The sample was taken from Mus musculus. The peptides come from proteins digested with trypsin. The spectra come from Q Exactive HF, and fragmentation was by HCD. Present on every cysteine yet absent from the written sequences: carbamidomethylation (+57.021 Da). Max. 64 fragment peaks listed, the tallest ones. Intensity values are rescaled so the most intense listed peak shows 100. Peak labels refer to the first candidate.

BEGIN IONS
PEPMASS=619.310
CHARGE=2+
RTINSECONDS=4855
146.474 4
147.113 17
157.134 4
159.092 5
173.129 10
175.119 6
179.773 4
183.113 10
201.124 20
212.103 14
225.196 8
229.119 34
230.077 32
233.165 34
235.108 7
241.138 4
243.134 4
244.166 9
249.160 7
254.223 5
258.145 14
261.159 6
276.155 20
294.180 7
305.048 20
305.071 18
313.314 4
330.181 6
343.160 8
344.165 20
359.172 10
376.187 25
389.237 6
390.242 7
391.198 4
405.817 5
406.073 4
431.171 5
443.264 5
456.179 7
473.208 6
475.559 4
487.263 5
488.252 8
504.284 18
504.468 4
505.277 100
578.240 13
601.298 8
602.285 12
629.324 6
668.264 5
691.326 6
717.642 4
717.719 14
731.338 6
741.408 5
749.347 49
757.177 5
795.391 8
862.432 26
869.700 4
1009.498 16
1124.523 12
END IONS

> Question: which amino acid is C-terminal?
The residue is lysine (K).

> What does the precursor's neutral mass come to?
The expression (m/z − 1.00728) × 2 evaluates to 1236.605 Da.

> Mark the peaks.
147.113 (y1), 201.124 (a2), 212.103 (PN internal), 229.119 (b2), 233.165 (FI-CO internal), 243.134 (IE internal), 261.159 (FI internal), 294.180 (y2), 359.172 (PNF internal), 376.187 (b3), 391.198 (y3-NH3), 488.252 (y4-NH3), 505.277 (y4), 731.338 (y6-H2O), 749.347 (y6), 862.432 (y7), 1009.498 (y8), 1124.523 (y9)

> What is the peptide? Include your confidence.
LDFIEDPNFK
Certainty: 0.99

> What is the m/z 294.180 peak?
The peak at m/z 294.180 is the ion y2, which here means the last 2 residues (FK), charge 1+.

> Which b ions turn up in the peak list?
b2 and b3.

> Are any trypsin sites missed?
The peptide contains none.

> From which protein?
Voltage-dependent calcium channel subunit alpha-2/delta-2 (Cacna2d2, Q6PHS9), residues 192 to 201.